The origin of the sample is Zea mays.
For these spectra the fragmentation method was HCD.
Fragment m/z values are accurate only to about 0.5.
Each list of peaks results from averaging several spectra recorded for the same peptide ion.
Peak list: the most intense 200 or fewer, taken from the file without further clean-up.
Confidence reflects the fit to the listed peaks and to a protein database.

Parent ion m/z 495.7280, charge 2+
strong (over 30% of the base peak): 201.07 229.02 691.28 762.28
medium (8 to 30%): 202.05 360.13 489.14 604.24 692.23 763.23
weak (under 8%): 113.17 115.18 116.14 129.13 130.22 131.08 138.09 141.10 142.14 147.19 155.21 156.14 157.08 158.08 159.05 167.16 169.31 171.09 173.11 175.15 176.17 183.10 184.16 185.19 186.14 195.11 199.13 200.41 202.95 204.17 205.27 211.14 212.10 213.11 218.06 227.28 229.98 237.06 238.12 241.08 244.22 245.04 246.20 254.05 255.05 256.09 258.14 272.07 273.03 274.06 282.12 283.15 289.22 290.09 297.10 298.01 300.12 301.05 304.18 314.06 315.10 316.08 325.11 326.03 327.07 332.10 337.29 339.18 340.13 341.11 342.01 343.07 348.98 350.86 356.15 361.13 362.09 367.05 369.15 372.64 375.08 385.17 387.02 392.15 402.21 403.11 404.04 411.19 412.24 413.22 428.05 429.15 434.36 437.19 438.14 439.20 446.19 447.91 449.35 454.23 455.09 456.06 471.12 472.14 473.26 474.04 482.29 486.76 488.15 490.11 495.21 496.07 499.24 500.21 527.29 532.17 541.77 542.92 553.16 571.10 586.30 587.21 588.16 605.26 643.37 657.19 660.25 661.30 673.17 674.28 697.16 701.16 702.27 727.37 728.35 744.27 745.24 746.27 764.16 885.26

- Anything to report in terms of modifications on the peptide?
  None.

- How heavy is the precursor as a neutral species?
  Neutral mass = 2 × (m/z − 1.00728) = 989.441 Da.

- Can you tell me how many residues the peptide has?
  Residues: 9.

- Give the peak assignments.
  y1+: 175.15
a2+: 201.07
b2+: 229.02
y2+: 289.22
b3+: 300.12
y3-NH3+: 343.07
y3+: 360.13
y3+ isotope: 361.13
y7-H2O++: 372.64
y4-H2O+: 471.12
y4+: 489.14
y4+ isotope: 490.11
y5+: 604.24
y5+ isotope: 605.26
y6+: 691.28
y6+ isotope: 692.23
y7-H2O+: 744.27
y7+: 762.28
y7+ isotope: 763.23

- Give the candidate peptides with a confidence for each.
  DLASDEANR - 99%

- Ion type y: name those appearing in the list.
  y1, y2, y3, y4, y5, y6 and y7.

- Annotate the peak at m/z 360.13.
  That's y3+ at m/z 360.13, in other words the last 3 residues (ANR), charge 1+.